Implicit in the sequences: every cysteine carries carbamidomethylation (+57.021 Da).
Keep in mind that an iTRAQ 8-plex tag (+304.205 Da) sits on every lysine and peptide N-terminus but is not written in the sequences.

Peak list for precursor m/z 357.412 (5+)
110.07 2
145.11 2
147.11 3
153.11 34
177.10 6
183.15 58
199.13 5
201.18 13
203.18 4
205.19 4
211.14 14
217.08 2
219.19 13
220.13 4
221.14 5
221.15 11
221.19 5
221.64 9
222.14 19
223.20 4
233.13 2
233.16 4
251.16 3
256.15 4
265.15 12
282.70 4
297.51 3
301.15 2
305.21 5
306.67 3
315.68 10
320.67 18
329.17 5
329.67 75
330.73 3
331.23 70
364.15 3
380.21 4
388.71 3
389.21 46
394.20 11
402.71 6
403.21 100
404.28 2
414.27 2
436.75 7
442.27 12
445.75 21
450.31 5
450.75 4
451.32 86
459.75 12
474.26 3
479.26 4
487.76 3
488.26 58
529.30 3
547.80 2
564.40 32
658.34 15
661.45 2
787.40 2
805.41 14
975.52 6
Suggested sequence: HSEFIGFPIK
Posterior probability: 99%
PTMs: only the fixed ones; Formula: C71[13C]14H131N19[15N]2O20; Calculated monoisotopic mass: 1782.0290 Da; Share of listed intensity explained: 70%; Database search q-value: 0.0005; Neutral mass: 1782.024 Da
What each peak is:
110.07	H immonium
183.15	internal PI-CO
211.14	internal PI
217.08	internal SE
221.64	b1++
256.15	b2-H2O++
265.15	b2++
282.70	y2++
305.21	whole tag
320.67	b3-H2O++
329.67	b3++
331.23	y3++
364.15	internal SEF
394.20	b4-H2O++
403.21	b4++
414.27	a1
442.27	b1
450.75	b5-H2O++
451.32	y1
459.75	b5++
479.26	b6-H2O++
488.26	b6++
529.30	b2
564.40	y2
658.34	b3
661.45	y3
787.40	b4-H2O
805.41	b4
975.52	b6

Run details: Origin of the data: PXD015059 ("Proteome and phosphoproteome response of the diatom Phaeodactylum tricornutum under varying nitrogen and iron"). The sample was obtained from Phaeodactylum tricornutum. Recorded for this sample: material: cells. enzyme=trypsin. Instrument: LTQ Orbitrap Velos.